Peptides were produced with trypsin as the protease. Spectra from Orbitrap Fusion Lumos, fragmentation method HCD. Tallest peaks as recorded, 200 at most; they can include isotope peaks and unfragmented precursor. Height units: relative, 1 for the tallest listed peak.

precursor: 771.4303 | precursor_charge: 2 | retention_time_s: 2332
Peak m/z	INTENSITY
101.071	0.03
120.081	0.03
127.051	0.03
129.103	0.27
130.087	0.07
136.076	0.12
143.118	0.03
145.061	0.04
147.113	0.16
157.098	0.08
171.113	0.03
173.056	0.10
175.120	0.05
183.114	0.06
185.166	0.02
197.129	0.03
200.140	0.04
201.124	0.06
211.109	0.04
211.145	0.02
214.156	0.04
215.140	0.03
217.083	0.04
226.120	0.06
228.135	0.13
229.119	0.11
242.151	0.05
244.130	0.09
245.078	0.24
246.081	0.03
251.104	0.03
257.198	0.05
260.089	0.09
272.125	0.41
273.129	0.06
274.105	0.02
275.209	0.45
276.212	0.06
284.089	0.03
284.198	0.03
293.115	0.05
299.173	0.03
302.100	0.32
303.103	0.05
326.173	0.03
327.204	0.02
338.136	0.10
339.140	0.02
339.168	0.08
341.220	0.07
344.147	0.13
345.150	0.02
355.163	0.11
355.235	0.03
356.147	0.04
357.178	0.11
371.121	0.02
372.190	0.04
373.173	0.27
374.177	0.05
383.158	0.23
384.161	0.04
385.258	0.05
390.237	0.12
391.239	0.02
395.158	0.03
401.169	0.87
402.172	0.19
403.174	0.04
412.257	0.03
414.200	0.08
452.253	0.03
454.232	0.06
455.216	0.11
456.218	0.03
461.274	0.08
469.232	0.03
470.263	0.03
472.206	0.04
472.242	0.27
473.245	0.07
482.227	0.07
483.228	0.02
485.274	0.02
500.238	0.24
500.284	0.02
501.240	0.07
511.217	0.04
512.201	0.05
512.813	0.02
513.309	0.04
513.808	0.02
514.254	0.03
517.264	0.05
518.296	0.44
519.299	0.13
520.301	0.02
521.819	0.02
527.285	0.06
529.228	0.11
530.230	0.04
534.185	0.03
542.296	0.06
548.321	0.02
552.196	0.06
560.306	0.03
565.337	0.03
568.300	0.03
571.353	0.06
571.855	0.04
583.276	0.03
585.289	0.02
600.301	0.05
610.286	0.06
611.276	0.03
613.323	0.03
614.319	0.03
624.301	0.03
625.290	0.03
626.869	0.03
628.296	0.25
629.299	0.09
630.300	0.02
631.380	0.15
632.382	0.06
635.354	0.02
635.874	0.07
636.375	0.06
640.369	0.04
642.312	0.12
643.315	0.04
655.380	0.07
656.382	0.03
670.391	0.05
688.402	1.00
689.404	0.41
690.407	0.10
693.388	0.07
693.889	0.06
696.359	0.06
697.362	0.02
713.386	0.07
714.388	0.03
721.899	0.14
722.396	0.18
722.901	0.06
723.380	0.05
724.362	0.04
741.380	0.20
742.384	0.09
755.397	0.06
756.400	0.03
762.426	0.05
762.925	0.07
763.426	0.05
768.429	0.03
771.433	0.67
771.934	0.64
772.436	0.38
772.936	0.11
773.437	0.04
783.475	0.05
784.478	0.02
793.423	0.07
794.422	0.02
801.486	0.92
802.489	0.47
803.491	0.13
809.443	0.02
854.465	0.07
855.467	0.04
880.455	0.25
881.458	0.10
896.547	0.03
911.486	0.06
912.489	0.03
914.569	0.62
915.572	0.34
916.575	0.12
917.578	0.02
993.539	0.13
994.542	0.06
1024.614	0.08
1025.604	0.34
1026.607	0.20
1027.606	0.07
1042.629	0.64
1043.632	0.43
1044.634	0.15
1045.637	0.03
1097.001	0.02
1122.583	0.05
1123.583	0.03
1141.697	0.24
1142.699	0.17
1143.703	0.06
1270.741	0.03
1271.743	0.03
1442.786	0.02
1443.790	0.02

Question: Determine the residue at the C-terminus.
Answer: K, that is, lysine.

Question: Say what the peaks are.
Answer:
147.113 y1 +K
275.209 y2 +K
390.237 y3 +D
461.274 y4 +A
518.296 y5 +G
631.380 y6 +L
688.402 y7 +G
801.486 y8 +L
914.569 y9 +I
1042.629 y10 +Q
521.819 y10(2+)
1141.697 y11 +V
571.353 y11(2+)
1270.741 y12 +E
635.874 y12(2+)
693.388 y13(2+) +D
1442.786 y14 +G
721.899 y14(2+)
157.098 b2 +VG
272.125 b3 +D
401.169 b4 +E
500.238 b5 +V
628.296 b6 +Q
741.380 b7 +I
854.465 b8 +L
911.486 b9 +G
130.087 y1-NH3
257.198 y2-H2O
500.284 y5-H2O
670.391 y7-H2O
783.475 y8-H2O
1024.614 y10-H2O
1025.604 y10-NH3
512.813 y10-H2O(2+)
513.309 y10-NH3(2+)
626.869 y12-H2O(2+)
713.386 y14-NH3(2+)
383.158 b4-H2O
482.227 b5-H2O
610.286 b6-H2O
129.103 a2
244.130 a3
373.173 a4
472.242 a5
600.301 a6
762.426 precursor-H2O(2+)
762.925 precursor-NH3(2+)
771.433 precursor(2+)
143.118 int. LG-CO
145.061 int. GD-CO
171.113 int. LG
173.056 int. GD
200.140 int. VQ-CO
201.124 int. EV-CO
211.109 int. EV-H2O
214.156 int. QI-CO
217.083 int. DE-CO
228.135 int. VQ
229.119 int. EV
242.151 int. QI
245.078 int. DE
284.089 int. GDE-H2O
284.198 int. ILG
299.173 int. GLGA
302.100 int. GDE
339.168 int. EVQ-H2O
341.220 int. VQI
344.147 int. DEV
355.235 int. QIL
357.178 int. EVQ
372.190 int. GADK
412.257 int. QILG
470.263 int. EVQI
472.206 int. DEVQ
101.071 imm. Q
246.081 int. DE isotope
273.129 b3 isotope
276.212 y2 isotope
303.103 int. GDE isotope
345.150 int. DEV isotope
374.177 a4 isotope
384.161 b4-H2O isotope
391.239 y3 isotope
402.172 b4 isotope
403.174 b4 2nd isotope
473.245 a5 isotope
483.228 b5-H2O isotope
501.240 b5 isotope
513.808 y10-NH3(2+) isotope
519.299 y5 isotope
520.301 y5 2nd isotope
571.855 y11(2+) isotope
629.299 b6 isotope
630.300 b6 2nd isotope
632.382 y6 isotope
636.375 y12(2+) isotope
689.404 y7 isotope
690.407 y7 2nd isotope
693.889 y13(2+) isotope
722.396 y14(2+) isotope
722.901 y14(2+) 2nd isotope
742.384 b7 isotope
763.426 precursor-NH3(2+) isotope
771.934 precursor(2+) isotope
772.436 precursor(2+) 2nd isotope
772.936 precursor(2+) 3rd isotope
784.478 y8-H2O isotope
802.489 y8 isotope
803.491 y8 2nd isotope
855.467 b8 isotope
912.489 b9 isotope
915.572 y9 isotope
916.575 y9 2nd isotope
917.578 y9 3rd isotope
1026.607 y10-NH3 isotope
1027.606 y10-NH3 2nd isotope
1043.632 y10 isotope
1044.634 y10 2nd isotope
1045.637 y10 3rd isotope
1142.699 y11 isotope
1143.703 y11 2nd isotope
1271.743 y12 isotope
1443.790 y14 isotope

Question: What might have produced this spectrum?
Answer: {"VGDEVQILGLGADKK": "99%"}

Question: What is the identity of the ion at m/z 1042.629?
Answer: For m/z 1042.629, the assignment is y10: the last 10 residues (QILGLGADKK), charge 1+.

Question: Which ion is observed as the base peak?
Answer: Assignment for m/z 688.402: y7, i.e. the last 7 residues (GLGADKK), charge 1+.

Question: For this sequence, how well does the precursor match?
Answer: Theoretical m/z = 771.4303, thus error = 0.0 ppm.